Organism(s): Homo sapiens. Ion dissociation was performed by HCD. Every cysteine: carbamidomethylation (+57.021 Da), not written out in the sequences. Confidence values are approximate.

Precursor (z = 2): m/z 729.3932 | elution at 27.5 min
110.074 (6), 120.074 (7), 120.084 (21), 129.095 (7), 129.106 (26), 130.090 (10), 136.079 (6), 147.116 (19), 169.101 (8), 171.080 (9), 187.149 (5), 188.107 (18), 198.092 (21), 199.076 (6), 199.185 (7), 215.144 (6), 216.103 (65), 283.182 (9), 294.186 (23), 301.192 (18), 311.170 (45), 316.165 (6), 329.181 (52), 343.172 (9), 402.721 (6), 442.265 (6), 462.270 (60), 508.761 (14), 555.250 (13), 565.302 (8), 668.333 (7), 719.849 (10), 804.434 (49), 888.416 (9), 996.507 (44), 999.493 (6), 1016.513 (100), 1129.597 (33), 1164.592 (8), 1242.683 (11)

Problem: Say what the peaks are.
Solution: 462.270: y4, 804.434: y7 +ARD, 402.721: y7²⁺, 1016.513: y9 +PD, 508.761: y9²⁺, 1129.597: y10 +L, 565.302: y10²⁺, 1242.683: y11 +I, 329.181: b3 +NTI, 442.265: b4 +L, 996.507: b9, 1164.592: b11 +PA, 999.493: y9-NH3, 311.170: b3-H2O, 316.165: int(PAF), 343.172: int(DAR), 555.250: int(PDARD)

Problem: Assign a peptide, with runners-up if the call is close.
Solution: NTILPDARDPAFK
How sure: near certain
Not ruled out: nothing close

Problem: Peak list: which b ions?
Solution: b3, b4, b9 and b11.

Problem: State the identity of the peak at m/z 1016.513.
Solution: That peak, m/z 1016.513, is y9: the last 9 residues (PDARDPAFK), charge 1+.

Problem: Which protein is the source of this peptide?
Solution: Lysosome-associated membrane glycoprotein 1 (LAMP1, P11279), residues 307 to 319.

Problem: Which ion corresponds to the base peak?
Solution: For m/z 1016.513, the assignment is y9: the last 9 residues (PDARDPAFK), charge 1+.